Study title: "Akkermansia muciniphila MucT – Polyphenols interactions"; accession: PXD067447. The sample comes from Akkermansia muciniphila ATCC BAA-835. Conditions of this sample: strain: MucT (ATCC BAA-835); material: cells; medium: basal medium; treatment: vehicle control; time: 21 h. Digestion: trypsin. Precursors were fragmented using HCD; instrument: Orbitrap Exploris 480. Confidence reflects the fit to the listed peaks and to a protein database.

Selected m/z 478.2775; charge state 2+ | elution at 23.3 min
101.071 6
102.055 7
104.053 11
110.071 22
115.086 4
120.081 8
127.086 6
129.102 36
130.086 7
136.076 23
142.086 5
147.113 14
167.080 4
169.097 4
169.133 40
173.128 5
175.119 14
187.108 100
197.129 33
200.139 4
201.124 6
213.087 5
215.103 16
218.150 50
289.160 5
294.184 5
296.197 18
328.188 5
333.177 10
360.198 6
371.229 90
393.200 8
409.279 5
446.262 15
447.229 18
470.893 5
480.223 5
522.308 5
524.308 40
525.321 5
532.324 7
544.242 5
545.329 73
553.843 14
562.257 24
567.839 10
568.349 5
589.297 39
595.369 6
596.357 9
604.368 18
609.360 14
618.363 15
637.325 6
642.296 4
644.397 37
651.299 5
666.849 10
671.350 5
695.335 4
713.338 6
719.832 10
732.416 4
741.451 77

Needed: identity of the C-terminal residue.
K (lysine).

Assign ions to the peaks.
147.113 is y_1 +K; 218.150 is y_2 +A; 333.177 is y_3 +D; 446.262 is y_4 +L; 545.329 is y_5 +V; 644.397 is y_6 +V; 741.451 is y_7 +P; 371.229 is y_7++; 215.103 is b_2 +DV; 129.102 is y_1-H2O; 130.086 is y_1-NH3; 200.139 is y_2-H2O; 201.124 is y_2-NH3; 187.108 is a_2; 169.133 is int(VP-CO); 197.129 is int(VP); 296.197 is int(VPV); 328.188 is int(VLD); 409.279 is int(PVVL); 524.308 is int(PVVLD)

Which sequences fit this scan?
  DVPVVLDAK 99%

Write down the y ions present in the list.
y1, y2, y3, y4, y5, y6 and y7.

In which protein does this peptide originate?
Orotidine-5'-phosphate decarboxylase (Amuc_1223, B2URG3), residues 85 to 93.